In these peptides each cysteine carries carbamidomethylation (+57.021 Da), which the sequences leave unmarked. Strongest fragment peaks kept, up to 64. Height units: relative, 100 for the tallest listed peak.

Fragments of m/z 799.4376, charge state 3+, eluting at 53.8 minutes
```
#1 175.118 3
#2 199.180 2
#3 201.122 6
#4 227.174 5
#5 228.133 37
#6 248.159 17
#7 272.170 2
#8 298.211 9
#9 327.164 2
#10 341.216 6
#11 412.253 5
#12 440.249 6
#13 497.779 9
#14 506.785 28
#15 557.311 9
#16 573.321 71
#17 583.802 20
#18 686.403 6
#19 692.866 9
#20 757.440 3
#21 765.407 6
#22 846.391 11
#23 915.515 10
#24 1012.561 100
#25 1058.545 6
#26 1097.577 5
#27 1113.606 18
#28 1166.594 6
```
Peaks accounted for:
- y2 +TK, 248.159
- y5 +PLD, 573.321
- y6 +L, 686.403
- y7 +A, 757.440
- y9 +GT, 915.515
- y10 +P, 1012.561
- y10^2, 506.785
- y11 +T, 1113.606
- y11^2, 557.311
- b2 +VQ, 228.133
- b3 +L, 341.216
- b10, 1097.577
- b13^2 +SVT, 692.866
- y10-H2O^2, 497.779
- b11-H2O, 1166.594
- b11-H2O^2, 583.802
- internal VT, 201.122
- internal PGTA, 327.164
- internal PGTAL, 440.249
Hits:
- VQLEDKELAASVTPGTALPLDTK, probable
Modified residues: none
Formula: C105H178N26O37
Precursor error: +2.6 ppm
Bonds covered: 10 of 22
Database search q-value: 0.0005

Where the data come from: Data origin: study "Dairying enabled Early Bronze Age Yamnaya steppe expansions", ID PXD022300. Experimental condition: organism: Homo sapiens; material: dental calculus (ancient). Proteins were subjected to digestion with trypsin. The measurements were made on Q Exactive HF.